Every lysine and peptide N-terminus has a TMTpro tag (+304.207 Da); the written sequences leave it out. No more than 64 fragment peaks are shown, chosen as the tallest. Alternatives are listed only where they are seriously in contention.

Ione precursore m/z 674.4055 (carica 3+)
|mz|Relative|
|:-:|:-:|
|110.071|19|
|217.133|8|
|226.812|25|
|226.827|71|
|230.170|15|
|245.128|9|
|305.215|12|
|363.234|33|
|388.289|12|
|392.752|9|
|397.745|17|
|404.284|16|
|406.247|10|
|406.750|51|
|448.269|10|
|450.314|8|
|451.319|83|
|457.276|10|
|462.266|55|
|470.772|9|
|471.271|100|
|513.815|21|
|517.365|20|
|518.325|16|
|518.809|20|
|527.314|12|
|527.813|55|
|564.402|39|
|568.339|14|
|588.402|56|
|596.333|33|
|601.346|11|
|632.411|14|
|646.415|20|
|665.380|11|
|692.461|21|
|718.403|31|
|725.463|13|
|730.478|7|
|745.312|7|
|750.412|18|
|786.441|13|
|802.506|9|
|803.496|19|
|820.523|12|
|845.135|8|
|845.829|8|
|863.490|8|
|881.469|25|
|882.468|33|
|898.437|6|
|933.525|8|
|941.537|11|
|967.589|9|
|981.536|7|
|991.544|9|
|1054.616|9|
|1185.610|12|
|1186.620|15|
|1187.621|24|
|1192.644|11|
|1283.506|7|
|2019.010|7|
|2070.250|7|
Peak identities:
451.32  y1
564.40  y2
692.46  y3
820.52  y4
967.59  y5
404.28  b1
517.37  b2
588.40  b3
725.46  b4
363.23  b4^2
406.75  b5^2
941.54  b6
471.27  b6^2
1054.62  b7
527.81  b7^2
601.35  b8^2
665.38  b9^2
802.51  y4-H2O
803.50  y4-NH3
397.75  b5-H2O^2
462.27  b6-H2O^2
518.81  b7-H2O^2
110.07  imm. H
305.22  intact tag
Best candidate: VLAHSELFQQLK (0.99)
Chemical formula: C81[13C]14H155N19[15N]4O24
Calculated monoisotopic mass: 2020.1966 Da
Species: Bdellovibrio bacteriovorus
Measured neutral mass: 2020.195 Da
Looks chimeric with: YGAPGLQPFSM(+15.99)TK, charge 3, m/z 674.37; its peaks: b3 596.33, b5 750.41, b6 863.49, b7 991.54

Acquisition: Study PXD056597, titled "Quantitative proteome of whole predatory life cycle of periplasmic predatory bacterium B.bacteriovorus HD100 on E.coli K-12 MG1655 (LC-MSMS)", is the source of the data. Origin (species): Bdellovibrio bacteriovorus HD100. Sample details: strain: HD100 and K-12 MG1655; material: cell pellet; genotype: wild type; medium: Ca/HEPES buffer. Protease used: trypsin. Acquisition was done on Orbitrap Fusion Lumos.